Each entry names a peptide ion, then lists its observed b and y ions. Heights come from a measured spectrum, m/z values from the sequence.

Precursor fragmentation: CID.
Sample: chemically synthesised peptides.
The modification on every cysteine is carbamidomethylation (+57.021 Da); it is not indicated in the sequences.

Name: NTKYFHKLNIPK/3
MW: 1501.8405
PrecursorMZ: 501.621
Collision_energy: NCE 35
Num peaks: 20
216.098 166 b2
244.166 416 y2
327.666 166 b5(2+)
344.193 83 b3
356.739 915 y6(2+)
357.250 250 y3
396.195 166 b6(2+)
425.269 250 y7(2+)
460.243 333 b7(2+)
471.293 166 y4
573.806 83 b9(2+)
580.335 915 y9(2+)
584.377 583 y5
630.348 832 b10(2+)
644.382 999 y10(2+)
654.325 83 b5
678.875 333 b11(2+)
694.906 749 y11(2+)
712.472 333 y6
791.383 166 b6

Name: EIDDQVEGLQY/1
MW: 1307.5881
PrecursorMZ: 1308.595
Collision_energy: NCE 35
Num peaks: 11
601.246 50 b5
609.288 100 y5
700.315 140 b6
708.356 70 y6
829.357 180 b7
836.415 40 y7
886.379 230 b8
951.442 20 y8
999.463 999 b9
1066.469 30 y9
1127.521 839 b10

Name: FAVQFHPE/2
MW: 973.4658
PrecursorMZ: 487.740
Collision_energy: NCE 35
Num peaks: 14
219.113 599 b2
245.113 160 y2
318.181 240 b3
329.153 20 y5(2+)
378.687 549 y6(2+)
382.172 140 y3
414.206 100 y7(2+)
446.240 170 b4
529.241 460 y4
593.308 60 b5
657.299 579 y5
730.367 130 b6
756.367 999 y6
827.420 100 b7